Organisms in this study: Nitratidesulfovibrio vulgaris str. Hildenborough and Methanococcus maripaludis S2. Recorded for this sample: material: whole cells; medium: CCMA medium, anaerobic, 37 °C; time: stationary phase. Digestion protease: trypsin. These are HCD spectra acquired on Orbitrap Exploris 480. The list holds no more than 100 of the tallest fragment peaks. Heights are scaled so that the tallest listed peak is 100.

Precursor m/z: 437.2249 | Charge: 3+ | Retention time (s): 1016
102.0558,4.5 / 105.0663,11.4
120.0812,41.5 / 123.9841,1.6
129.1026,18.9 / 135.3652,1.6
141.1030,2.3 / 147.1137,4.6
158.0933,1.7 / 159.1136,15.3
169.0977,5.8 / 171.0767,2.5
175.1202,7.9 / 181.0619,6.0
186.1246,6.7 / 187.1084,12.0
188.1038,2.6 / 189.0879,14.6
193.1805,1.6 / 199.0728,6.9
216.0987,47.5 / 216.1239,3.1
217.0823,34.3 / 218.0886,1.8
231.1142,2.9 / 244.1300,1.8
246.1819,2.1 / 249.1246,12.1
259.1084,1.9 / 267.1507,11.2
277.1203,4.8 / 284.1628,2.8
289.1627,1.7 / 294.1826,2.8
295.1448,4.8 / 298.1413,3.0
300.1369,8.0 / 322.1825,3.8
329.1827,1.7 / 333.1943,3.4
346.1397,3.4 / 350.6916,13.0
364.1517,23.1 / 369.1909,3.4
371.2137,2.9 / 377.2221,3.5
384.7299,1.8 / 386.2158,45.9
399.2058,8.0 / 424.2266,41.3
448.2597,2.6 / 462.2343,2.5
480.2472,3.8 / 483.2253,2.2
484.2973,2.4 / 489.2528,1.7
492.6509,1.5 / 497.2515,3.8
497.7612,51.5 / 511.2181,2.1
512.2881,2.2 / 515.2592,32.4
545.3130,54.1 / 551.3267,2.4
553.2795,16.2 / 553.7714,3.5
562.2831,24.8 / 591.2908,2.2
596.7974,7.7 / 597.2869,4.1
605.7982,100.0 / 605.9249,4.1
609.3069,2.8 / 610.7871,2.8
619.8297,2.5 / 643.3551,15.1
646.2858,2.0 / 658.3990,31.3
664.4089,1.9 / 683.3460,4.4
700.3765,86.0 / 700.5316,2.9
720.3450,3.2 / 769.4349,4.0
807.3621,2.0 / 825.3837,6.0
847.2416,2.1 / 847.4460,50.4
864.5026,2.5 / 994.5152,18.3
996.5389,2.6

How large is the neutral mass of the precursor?
Mass (neutral) 1308.653 Da, computed as (m/z − 1.00728) × 3.

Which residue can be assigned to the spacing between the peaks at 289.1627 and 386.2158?
Subtraction gives 97.0531, which matches the residue mass of proline (P) (97.0528).

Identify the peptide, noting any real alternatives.
VSEFFGKEPNR
Certainty: confident, 99%

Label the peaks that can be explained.
y10++ = 605.7982; y6+ = 700.3765; y8++ = 497.7612; y7+ = 847.4460; y3+ = 386.2158; F immonium = 120.0812; y7++ = 424.2266; SE internal = 217.0823; y4+ = 515.2592; y9++ = 562.2831; SEF internal = 364.1517; y8+ = 994.5152; y9-H2O++ = 553.2795; a2+ = 159.1136; y5+ = 643.3551; SE-CO internal = 189.0879; y6++ = 350.6916; y4-H2O++ = 249.1246; b2+ = 187.1084; FF-CO internal = 267.1507; y1+ = 175.1202; y10-H2O++ = 596.7974; SE-H2O internal = 199.0728; GK internal = 186.1246; b2-H2O+ = 169.0977; FF internal = 295.1448; EF internal = 277.1203; E immonium = 102.0558; y6-NH3+ = 683.3460; y10-NH3++ = 597.2869; y4-H2O+ = 497.2515; y5++ = 322.1825; y9-NH3++ = 553.7714; FGK internal = 333.1943; SEF-H2O internal = 346.1397; y3-NH3+ = 369.1909; b3-H2O+ = 298.1413; FGKE internal = 462.2343; SEFF internal = 511.2181; EF-H2O internal = 259.1084; y1-NH3+ = 158.0933; y8-NH3++ = 489.2528; y2+ = 289.1627
Another precursor seems to contribute: SQIPAMVK (2+, m/z 437.25): y1+ = 147.1137; b2+ = 216.0987; y2+ = 246.1819; b3+ = 329.1827; y3+ = 377.2221; y4+ = 448.2597; y5+ = 545.3130; y6+ = 658.3990